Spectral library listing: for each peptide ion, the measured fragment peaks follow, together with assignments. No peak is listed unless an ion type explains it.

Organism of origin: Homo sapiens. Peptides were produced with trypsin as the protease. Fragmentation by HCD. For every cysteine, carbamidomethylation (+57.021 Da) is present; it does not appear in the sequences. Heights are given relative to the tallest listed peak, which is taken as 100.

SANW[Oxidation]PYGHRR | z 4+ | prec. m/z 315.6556
1. pic 112.088 intensité 4 [R-NH3 immonium]
2. pic 131.082 intensité 28 [a2+]
3. pic 136.076 intensité 28 [Y immonium]
4. pic 141.066 intensité 4 [b2-H2O+]
5. pic 159.077 intensité 24 [b2+]
6. pic 175.119 intensité 23 [y1+]
7. pic 230.125 intensité 5 [y5+++]
8. pic 262.479 intensité 6 [y6+++]
9. pic 263.154 intensité 42 [y4++]
10. pic 273.120 intensité 6 [b3+]
11. pic 344.686 intensité 56 [y5++]
12. pic 384.702 intensité 5 [y6-NH3++]
13. pic 393.212 intensité 100 [y6++]
14. pic 475.196 intensité 5 [b4+]
15. pic 494.254 intensité 5 [y7++]
16. pic 508.274 intensité 10 [y4-NH3+]
Confidence: fairly high, 90%

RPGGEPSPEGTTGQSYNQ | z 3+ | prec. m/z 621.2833
1. pic 130.050 intensité 29 [y1-NH3+]
2. pic 136.076 intensité 69 [Y immonium]
3. pic 147.077 intensité 61 [y1+]
4. pic 223.107 intensité 7 [internal SY-CO]
5. pic 227.102 intensité 6 [internal EP]
6. pic 244.092 intensité 42 [y2-NH3+]
7. pic 251.103 intensité 11 [internal SY]
8. pic 261.119 intensité 52 [y2+]
9. pic 284.123 intensité 6 [internal GEP]
10. pic 407.156 intensité 6 [y3-NH3+]
11. pic 494.191 intensité 8 [y4-NH3+]
12. pic 497.249 intensité 40 [b5+]
13. pic 511.216 intensité 7 [y4+]
14. pic 524.248 intensité 6 [b11-H2O++]
15. pic 533.251 intensité 7 [b11++]
16. pic 574.771 intensité 18 [b12-H2O++]
17. pic 653.333 intensité 20 [a7+]
18. pic 663.316 intensité 27 [b7-H2O+]
19. pic 681.330 intensité 100 [b7+]
20. pic 710.825 intensité 19 [b15-H2O++]
21. pic 719.828 intensité 8 [b15++]
22. pic 907.421 intensité 23 [b9+]
23. pic 964.448 intensité 19 [b10+]
24. pic 1166.542 intensité 7 [b12+]
Confidence: high, 99%